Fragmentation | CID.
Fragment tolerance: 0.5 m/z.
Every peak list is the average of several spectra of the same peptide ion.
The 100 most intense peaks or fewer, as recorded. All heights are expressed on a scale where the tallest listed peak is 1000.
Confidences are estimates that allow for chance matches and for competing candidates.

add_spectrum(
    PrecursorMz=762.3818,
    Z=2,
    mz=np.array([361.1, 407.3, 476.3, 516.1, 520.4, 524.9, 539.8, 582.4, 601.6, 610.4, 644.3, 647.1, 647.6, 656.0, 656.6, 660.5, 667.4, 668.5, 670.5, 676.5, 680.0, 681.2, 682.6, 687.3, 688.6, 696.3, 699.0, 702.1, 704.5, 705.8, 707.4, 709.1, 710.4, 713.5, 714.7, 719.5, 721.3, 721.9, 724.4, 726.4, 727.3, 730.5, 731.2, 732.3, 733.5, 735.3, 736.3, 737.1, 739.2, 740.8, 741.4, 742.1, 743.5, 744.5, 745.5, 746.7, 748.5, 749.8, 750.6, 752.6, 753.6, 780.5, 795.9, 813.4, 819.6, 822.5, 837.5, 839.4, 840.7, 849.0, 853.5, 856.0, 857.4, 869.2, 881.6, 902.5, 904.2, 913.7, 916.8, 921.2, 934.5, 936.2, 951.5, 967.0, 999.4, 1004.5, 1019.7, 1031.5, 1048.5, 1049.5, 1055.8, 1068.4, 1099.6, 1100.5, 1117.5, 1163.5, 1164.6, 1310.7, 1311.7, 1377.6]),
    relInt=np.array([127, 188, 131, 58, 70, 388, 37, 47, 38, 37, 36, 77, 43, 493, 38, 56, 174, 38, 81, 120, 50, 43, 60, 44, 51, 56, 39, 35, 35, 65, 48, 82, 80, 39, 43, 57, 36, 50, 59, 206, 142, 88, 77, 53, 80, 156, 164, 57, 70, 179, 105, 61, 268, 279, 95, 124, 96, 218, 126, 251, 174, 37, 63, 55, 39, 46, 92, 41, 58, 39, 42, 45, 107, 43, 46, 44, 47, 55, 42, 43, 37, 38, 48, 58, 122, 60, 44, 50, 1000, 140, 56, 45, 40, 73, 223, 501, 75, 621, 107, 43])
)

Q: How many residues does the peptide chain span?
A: 13 residues in total.

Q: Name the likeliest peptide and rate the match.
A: NVFDPNGIM(ox)LPYK
Match confidence: high, 99%

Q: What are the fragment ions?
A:
* 1048.5 = y9
* 1310.7 = y11
* 1163.5 = y10
* 656.0 = y11 2+
* 524.9 = y9 2+
* 744.5 = b7
* 1117.5 = b10
* 726.4 = b7-H2O
* 407.3 = y3
* 667.4 = y5
* 1049.5 = y9 M+1
* 476.3 = b4
* 361.1 = b3
* 857.4 = b8
* 1311.7 = y11 M+1
* 745.5 = b7 M+1
* 837.5 = y7
* 1164.6 = y10 M+1
* 1100.5 = b10-NH3
* 520.4 = y4
* 1004.5 = b9
* 951.5 = y8
* 687.3 = b6
* 1377.6 = b12
* 839.4 = b8-H2O
* 1099.6 = b10-H2O
* 668.5 = y5 M+1
* 934.5 = y8-NH3
* 780.5 = y6

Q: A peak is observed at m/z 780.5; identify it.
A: m/z 780.5 is due to y6, that is, the last 6 residues (IMLPYK), charge 1+.

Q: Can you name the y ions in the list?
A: y3, y4, y5, y6, y7, y8, y9, y10 and y11.